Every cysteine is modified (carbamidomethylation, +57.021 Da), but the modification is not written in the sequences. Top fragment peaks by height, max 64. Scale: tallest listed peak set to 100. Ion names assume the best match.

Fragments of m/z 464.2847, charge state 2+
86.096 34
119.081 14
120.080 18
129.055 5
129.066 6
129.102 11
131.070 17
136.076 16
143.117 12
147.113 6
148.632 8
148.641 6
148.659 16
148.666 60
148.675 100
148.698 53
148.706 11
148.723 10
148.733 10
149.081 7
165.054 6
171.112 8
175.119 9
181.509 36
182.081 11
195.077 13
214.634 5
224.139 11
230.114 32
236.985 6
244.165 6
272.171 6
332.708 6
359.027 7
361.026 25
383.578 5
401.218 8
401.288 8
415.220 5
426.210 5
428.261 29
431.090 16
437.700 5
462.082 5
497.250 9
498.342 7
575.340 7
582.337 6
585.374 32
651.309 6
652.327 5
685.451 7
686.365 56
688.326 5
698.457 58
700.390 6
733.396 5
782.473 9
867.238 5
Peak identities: y1+ +R 175.12; y2+ +P 272.17; y4+ +LL 498.34; y5+ +S 585.37; y6+ +L 698.46; b2+ +TQ 230.11; immonium L/I 86.10
Proposed peptide: TQLSLLPR [0.98]
Theoretical neutral mass: 926.5549 Da; Matched intensity: 19%; Backbone bonds with an ion: 5 of 7; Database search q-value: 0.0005; Source protein: Spliceosome associated factor 3, U4/U6 recycling protein (SART3, Q15020); Residues: 911-918; Measured neutral mass: 926.555 Da; Residues the ladder does not order: T1-Q2

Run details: The analysed material came from Homo sapiens. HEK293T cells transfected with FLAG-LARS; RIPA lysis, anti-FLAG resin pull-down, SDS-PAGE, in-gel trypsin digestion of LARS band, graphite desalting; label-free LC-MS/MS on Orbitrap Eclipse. Experimental condition: strain: HEK293T; material: cells; genotype: overexpression of FLAG-tagged LARS; extract: anti-FLAG affinity purification, in-gel digest of LARS band. Protease: trypsin. Acquisition was done on Orbitrap Eclipse.